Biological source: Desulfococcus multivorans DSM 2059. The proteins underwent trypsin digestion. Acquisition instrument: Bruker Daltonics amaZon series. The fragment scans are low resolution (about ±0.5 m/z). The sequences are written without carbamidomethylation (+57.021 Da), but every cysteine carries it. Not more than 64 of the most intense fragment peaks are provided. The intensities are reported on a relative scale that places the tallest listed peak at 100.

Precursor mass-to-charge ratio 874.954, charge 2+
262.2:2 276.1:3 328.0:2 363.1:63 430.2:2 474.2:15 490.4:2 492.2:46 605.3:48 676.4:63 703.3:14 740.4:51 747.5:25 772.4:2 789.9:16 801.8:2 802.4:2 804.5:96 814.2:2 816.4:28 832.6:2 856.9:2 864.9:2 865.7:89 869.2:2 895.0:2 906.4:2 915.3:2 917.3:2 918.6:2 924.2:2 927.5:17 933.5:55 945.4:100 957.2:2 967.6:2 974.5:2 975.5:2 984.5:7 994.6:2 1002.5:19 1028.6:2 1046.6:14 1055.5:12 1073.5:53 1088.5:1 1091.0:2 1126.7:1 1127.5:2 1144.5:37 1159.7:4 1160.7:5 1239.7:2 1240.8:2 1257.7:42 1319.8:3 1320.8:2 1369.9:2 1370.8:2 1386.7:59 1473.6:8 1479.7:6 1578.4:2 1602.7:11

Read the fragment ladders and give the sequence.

The precursor ion (m/z 874.954, charge 2+) has a neutral mass of 1747.893 Da.

y series | from C-terminus | start H2O + H+ (19.018):
y2 276.1: +257.1 = maybe A + W, or C(+57.02) + P, or E + K/Q, or R + T; order not shown
y3 363.1: +87.0 = S
y4 492.2: +129.1 = E
y5 605.3: +113.1 = L/I
y6 676.4: +71.1 = A
y7 747.5: +71.1 = A
y8 804.5: +57.0 = G
y9 933.5: +129.0 = E
y10 1046.6: +113.1 = L/I
y11 1159.7: +113.1 = L/I
y12 1319.8: +160.1 = C(+57.02)
y13 1479.7: +159.9 = C(+57.02)
What is left from the last y ion to MH+: 269.2 = maybe L/I + R; order not shown

In the b series, reading runs from the N-terminus and begins at a proton (1.007):
b 430.2: +429.2 = a stretch that the mass alone does not identify
b 703.3: +273.1 = maybe C(+57.02) + L/I, or S + W; order not shown
b 816.4: +113.1 = L/I
b 945.4: +129.0 = E
b 1002.5: +57.1 = G
b 1073.5: +71.0 = A
b 1144.5: +71.0 = A
b 1257.7: +113.2 = L/I
b 1386.7: +129.0 = E
b 1473.6: +86.9 = S
b 1602.7: +129.1 = E
Step from the final b ion to the whole peptide (MH+ - H2O): 128.2 = K/Q

That gives {269.2}CCLLEGAALESE(K/Q); these steps do not settle the rest. L = Leu or Ile.

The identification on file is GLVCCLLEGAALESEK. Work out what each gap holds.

- GLV: calculated 269.174, observed 269.2
Whole peptide: calculated 1747.848 Da, measured 1747.893.

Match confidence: 99%
Annotation: 276.1 is y(2), 363.1 is y(3), 492.2 is y(4), 605.3 is y(5), 676.4 is y(6), 747.5 is y(7), 804.5 is y(8), 933.5 is y(9), 1046.6 is y(10), 1159.7 is y(11), 1319.8 is y(12), 1479.7 is y(13), 740.4 is y(13)++, 789.9 is y(14)++, 430.2 is b(4), 703.3 is b(6), 816.4 is b(7), 945.4 is b(8), 1002.5 is b(9), 1073.5 is b(10), 1144.5 is b(11), 1257.7 is b(12), 1386.7 is b(13), 1473.6 is b(14), 1602.7 is b(15), 474.2 is y(4)-H2O, 927.5 is b(8)-H2O, 984.5 is b(9)-H2O, 1055.5 is b(10)-H2O, 865.7 is precursor-H2O++, 1320.8 is y(12) isotope